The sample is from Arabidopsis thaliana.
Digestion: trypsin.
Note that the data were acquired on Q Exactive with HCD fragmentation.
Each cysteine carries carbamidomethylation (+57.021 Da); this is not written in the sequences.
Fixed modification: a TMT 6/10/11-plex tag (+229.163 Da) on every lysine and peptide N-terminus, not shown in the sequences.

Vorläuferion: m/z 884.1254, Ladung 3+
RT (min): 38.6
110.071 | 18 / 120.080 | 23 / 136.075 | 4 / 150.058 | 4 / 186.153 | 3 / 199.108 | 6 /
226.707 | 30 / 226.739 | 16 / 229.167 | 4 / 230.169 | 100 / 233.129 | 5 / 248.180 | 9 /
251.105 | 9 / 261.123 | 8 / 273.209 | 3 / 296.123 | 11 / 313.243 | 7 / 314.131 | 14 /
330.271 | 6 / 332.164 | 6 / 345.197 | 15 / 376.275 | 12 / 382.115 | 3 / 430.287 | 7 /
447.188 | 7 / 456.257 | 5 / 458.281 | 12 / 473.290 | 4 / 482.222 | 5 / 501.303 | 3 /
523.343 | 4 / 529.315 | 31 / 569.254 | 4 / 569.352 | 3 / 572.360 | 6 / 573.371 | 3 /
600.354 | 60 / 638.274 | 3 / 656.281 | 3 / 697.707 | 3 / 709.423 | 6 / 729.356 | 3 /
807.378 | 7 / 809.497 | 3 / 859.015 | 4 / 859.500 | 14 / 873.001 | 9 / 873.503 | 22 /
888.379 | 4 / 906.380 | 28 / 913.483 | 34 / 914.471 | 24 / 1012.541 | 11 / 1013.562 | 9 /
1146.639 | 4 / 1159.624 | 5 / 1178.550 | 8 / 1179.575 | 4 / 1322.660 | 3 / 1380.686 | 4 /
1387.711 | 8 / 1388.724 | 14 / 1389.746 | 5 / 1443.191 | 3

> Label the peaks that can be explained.
150.06 is y1+ +M | 251.11 is y2+ +T | 906.38 is y9+ | 345.20 is b1+ +D | 458.28 is b2+ +L | 529.32 is b3+ +A | 600.35 is b4+ +A | 913.48 is b7+ +PTD | 1012.54 is b8+ +V | 1159.62 is b9+ +F | 1387.71 is b11+ +ID | 873.00 is b12++ +K | 888.38 is y9-H2O+ | 430.29 is a2+ | 572.36 is a4+ | 296.12 is internal PTD-H2O | 314.13 is internal PTD | 482.22 is internal PPTGE | 569.25 is internal PPTGES | 120.08 is immonium F | 230.17 is tag ion | 573.37 is a4+ isotope

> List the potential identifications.
DLAAPTDVFIDKPPTGESSTM (99%)